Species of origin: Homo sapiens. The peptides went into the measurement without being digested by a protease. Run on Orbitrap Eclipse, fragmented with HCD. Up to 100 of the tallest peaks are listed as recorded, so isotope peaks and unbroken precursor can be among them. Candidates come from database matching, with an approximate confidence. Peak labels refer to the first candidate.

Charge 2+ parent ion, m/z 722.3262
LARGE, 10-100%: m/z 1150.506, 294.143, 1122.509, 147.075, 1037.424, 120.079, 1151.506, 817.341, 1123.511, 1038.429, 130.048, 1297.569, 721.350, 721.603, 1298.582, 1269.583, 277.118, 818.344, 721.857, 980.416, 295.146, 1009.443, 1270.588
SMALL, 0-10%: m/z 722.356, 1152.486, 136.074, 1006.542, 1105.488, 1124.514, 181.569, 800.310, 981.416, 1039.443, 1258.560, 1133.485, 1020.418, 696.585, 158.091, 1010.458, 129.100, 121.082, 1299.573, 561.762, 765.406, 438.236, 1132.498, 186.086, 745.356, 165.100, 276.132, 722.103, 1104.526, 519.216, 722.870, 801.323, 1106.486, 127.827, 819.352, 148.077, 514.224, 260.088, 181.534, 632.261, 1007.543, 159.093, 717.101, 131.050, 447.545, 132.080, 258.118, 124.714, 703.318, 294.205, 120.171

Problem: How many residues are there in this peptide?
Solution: 13 residues in total.

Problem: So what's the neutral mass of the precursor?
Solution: 1442.638 Da, found by subtracting 1.00728 from the m/z and multiplying the difference by 2.

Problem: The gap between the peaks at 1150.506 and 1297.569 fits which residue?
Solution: Between the peaks lies a gap of 147.063, matching phenylalanine (F), for which the residue mass is 147.068.

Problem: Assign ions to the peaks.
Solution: y1 147.075; y2 294.143; y11 1258.560; b2 186.086; b8 817.341; b9 980.416; b10 1037.424; b10^2 519.216; b11 1150.506; b12 1297.569; y1-NH3 130.048; y2-H2O 276.132; y2-NH3 277.118; b8-NH3 800.310; b11-H2O 1132.498; b11-NH3 1133.485; a2 158.091; a11 1122.509; a12 1269.583; immonium F 120.079; immonium Y 136.074; immonium F 13C 121.082; y1-NH3 13C 131.050; y1 13C 148.077; y2 13C 295.146; b8 13C 818.344; b8 13C2 819.352; b9 13C 981.416; b10 13C 1038.429; a11 13C 1123.511; a11 13C2 1124.514; b11 13C 1151.506; a12 13C 1270.588; b12 13C 1298.582

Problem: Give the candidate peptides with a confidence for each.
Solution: NAGDRSTDYGIFQ
Chance of being right: 99%